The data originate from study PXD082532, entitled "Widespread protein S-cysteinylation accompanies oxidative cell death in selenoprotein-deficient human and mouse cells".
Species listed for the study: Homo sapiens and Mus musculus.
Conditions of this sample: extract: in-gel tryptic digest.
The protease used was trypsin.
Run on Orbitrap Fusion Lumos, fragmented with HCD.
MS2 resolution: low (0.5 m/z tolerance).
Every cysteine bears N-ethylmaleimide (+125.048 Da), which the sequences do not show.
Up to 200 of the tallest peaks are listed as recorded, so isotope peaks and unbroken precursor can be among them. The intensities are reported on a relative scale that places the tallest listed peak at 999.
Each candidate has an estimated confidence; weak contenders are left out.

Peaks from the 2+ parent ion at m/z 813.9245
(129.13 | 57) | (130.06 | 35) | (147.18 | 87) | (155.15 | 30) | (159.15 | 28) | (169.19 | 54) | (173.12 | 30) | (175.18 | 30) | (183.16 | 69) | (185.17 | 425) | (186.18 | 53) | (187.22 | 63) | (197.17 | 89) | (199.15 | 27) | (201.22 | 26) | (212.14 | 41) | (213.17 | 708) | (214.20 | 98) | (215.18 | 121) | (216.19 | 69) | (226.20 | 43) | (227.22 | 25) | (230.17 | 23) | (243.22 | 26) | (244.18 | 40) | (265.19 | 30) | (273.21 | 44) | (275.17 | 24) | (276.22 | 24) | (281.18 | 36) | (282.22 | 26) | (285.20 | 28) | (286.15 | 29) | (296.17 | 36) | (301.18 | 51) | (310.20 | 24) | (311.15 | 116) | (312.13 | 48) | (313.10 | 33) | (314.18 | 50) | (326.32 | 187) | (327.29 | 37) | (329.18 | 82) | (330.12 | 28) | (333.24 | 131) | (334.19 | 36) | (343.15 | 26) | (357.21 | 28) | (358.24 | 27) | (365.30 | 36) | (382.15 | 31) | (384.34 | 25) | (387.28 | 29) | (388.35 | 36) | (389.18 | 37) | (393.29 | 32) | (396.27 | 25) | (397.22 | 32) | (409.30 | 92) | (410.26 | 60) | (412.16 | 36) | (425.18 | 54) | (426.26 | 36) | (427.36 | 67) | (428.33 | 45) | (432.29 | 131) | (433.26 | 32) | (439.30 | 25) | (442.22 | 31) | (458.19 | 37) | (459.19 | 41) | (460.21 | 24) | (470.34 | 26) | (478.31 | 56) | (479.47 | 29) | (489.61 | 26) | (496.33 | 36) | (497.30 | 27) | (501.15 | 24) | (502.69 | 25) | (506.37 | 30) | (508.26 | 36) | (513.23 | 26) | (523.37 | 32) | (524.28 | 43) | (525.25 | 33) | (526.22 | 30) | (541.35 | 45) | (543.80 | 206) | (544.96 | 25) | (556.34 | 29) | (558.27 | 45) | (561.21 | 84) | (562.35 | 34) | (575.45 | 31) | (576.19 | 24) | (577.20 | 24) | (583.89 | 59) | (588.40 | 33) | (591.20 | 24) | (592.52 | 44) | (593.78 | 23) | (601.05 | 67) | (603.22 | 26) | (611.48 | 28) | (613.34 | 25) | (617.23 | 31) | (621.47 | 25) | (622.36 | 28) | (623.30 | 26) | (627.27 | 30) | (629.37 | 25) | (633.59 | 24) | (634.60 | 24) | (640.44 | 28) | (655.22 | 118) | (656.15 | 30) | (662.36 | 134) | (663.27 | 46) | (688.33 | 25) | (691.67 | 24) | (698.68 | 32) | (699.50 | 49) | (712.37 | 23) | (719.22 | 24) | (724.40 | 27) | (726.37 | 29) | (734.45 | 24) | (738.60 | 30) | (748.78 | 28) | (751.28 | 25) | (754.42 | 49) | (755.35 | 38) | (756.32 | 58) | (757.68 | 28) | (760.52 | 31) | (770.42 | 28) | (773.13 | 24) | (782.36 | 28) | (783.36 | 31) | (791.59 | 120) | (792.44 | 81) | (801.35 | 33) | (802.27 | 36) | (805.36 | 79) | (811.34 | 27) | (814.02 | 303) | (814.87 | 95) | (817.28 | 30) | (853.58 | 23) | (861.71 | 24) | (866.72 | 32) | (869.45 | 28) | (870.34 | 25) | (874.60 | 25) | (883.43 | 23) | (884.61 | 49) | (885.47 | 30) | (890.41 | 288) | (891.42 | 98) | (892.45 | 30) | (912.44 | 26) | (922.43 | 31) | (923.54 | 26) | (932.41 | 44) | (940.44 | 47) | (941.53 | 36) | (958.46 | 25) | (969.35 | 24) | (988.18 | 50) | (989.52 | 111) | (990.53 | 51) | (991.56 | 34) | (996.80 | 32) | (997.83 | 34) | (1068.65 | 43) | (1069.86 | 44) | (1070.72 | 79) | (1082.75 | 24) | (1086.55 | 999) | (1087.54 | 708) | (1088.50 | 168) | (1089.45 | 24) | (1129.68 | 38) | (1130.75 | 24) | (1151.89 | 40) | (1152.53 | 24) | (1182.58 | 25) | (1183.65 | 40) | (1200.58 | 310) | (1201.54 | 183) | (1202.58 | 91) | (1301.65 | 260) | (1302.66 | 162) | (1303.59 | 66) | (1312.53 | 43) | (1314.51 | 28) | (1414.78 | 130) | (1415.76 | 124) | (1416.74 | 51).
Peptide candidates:
1) IVLTNPVCTEVGEK (prob. 0.99)
Calculated monoisotopic mass: 1625.8335 Da | Share of listed intensity explained: 46% | Bond coverage: 12 of 13 | Observed mass: 1625.834 Da | Order not fixed by the main ion series: I1-V2
Peak annotations:
147.18  y(1)
276.22  y(2)
333.24  y(3)
432.29  y(4)
561.21  y(5)
662.36  y(6)
890.41  y(7)
989.52  y(8)
1086.55  y(9)
543.80  y(9)^2
1200.58  y(10)
1301.65  y(11)
1414.78  y(12)
213.17  b(2)
326.32  b(3)
427.36  b(4)
541.35  b(5)
1182.58  y(10)-H2O
409.30  b(4)-H2O
523.37  b(5)-H2O
621.47  b(6)-NH3
185.17  a(2)
433.26  y(4) M+1
562.35  y(5) M+1
663.27  y(6) M+1
891.42  y(7) M+1
990.53  y(8) M+1
1087.54  y(9) M+1
1201.54  y(10) M+1
1302.66  y(11) M+1
1415.76  y(12) M+1